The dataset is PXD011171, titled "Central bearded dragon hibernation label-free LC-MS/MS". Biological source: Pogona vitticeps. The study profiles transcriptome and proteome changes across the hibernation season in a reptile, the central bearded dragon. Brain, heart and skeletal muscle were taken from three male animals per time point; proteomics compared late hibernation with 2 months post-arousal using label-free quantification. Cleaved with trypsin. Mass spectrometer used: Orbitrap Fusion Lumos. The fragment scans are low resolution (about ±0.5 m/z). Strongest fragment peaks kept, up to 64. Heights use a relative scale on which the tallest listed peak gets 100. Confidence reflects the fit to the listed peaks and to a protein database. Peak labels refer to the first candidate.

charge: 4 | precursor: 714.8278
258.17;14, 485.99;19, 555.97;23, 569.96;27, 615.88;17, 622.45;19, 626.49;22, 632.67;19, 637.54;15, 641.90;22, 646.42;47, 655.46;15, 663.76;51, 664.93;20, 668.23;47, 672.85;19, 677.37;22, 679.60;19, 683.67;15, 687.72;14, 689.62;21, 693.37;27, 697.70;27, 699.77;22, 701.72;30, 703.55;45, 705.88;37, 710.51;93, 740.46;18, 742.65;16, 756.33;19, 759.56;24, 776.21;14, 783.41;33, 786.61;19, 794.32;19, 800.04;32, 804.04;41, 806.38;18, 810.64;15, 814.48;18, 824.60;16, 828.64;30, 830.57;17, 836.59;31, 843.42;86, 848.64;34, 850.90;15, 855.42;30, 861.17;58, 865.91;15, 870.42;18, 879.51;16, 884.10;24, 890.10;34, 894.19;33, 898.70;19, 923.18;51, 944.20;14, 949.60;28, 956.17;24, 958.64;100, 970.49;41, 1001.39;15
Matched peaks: 622.45 (y6), 759.56 (y7), 970.49 (y9), 485.99 (y9^2), 800.04 (y21^3), 861.17 (y23^3), 890.10 (y24^3), 1001.39 (b9), 569.96 (b10^2), 626.49 (b11^2), 836.59 (b15^2), 944.20 (b17^2), 258.17 (b3-H2O)
Possible identities:
- STSPSHDEC(+57.02)HLSVFSNTPNHTSLSSK | very high
Mods: carbamidomethylation on C9
Calculated monoisotopic mass: 2855.2780 Da
Backbone bonds with an ion: 10 of 25
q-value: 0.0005
Taxon: Pogona vitticeps
Stretches of unproven order: S1-T2, P4-S5, H6-C9, S12-S15, N16-T17, P18-N19, T21-K26